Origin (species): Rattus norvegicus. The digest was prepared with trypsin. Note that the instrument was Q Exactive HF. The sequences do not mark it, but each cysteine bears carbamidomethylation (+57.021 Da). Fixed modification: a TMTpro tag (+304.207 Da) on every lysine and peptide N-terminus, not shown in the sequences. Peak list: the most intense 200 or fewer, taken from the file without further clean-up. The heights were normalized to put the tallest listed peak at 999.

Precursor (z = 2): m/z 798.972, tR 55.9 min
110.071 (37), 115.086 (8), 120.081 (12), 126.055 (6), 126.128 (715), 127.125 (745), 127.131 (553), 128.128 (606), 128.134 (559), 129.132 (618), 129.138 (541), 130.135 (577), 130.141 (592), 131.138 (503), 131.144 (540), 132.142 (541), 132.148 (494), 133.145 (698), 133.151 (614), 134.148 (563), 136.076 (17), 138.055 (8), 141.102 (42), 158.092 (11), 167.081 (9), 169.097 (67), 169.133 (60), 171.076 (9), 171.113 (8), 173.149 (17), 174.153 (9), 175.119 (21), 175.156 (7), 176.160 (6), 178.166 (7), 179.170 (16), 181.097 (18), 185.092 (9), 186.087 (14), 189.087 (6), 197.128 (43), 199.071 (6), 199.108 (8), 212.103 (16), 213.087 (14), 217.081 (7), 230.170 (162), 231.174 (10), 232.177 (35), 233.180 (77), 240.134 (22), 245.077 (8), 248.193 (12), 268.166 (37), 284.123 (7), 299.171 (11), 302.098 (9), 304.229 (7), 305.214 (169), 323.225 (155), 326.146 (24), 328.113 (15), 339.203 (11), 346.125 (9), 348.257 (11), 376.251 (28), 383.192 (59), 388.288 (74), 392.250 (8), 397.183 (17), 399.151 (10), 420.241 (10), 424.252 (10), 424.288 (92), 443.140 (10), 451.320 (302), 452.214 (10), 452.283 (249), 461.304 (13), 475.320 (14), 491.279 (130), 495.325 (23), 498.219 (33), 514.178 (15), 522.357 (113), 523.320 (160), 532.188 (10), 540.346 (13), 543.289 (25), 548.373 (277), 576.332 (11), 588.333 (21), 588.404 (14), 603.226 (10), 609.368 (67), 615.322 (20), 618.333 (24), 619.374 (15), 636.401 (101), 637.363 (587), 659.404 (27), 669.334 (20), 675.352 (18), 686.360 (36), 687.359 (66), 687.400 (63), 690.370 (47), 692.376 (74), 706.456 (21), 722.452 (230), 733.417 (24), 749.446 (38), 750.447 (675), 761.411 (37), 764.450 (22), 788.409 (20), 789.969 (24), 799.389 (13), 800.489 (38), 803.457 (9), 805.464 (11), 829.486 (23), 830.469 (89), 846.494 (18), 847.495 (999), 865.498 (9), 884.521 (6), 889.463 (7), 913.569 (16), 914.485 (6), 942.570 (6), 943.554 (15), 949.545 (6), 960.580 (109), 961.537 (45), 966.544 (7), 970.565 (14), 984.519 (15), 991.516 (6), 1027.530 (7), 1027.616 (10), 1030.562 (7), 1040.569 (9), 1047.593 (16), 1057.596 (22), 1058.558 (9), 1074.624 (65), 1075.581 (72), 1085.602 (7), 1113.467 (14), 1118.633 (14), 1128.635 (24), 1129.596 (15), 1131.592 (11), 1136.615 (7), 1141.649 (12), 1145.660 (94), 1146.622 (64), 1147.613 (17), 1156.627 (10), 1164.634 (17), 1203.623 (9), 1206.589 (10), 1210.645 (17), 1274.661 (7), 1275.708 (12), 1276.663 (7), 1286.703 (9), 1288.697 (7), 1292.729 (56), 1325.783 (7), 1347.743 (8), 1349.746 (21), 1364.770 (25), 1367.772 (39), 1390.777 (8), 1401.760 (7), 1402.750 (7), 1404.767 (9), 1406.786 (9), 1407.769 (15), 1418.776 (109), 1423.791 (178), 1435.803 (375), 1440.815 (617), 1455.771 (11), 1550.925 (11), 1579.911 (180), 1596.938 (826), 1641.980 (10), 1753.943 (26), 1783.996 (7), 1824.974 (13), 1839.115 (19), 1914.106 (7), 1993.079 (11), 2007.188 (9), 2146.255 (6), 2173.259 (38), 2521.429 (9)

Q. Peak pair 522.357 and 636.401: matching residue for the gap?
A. The separation is 114.044, consistent with asparagine (N) at residue mass 114.043.

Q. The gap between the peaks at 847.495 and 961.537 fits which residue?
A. The step is 114.042; asparagine (N) has residue mass 114.043 and matches it.

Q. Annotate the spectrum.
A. 451.320 y1, 522.357 y2, 636.401 y3, 424.252 y5^2, 960.580 y6, 1074.624 y7, 1145.660 y8, 452.283 b1, 523.320 b2, 637.363 b3, 750.447 b4, 847.495 b5, 961.537 b6, 1075.581 b7, 1146.622 b8, 619.374 y3-NH3, 943.554 y6-NH3, 1057.596 y7-NH3, 1128.635 y8-NH3, 733.417 b4-NH3, 829.486 b5-H2O, 830.469 b5-NH3, 1058.558 b7-NH3, 1129.596 b8-NH3, 424.288 a1, 495.325 a2, 609.368 a3, 722.452 a4, 1047.593 a7, 1118.633 a8, 789.969 prec-H2O^2, 1596.938 prec, 158.092 int AN-CO, 186.087 int AN, 212.103 int PN, 299.171 int ANL, 326.146 int PNN, 397.183 int PNNA, 120.081 immonium F, 305.214 intact tag, 126.128 tag reporter, 127.125 tag reporter, 127.131 tag reporter, 128.128 tag reporter, 128.134 tag reporter, 129.132 tag reporter, 129.138 tag reporter, 130.135 tag reporter, 130.141 tag reporter, 131.138 tag reporter, 131.144 tag reporter, 132.142 tag reporter, 132.148 tag reporter, 133.145 tag reporter, 133.151 tag reporter, 134.148 tag reporter

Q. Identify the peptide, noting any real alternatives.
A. FANLPNNAK
P(correct): 0.99

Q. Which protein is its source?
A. Tether containing UBX domain for GLUT4 (Aspscr1, A6HLH6), residues 67 to 75.

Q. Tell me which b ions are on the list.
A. b1, b2, b3, b4, b5, b6, b7 and b8.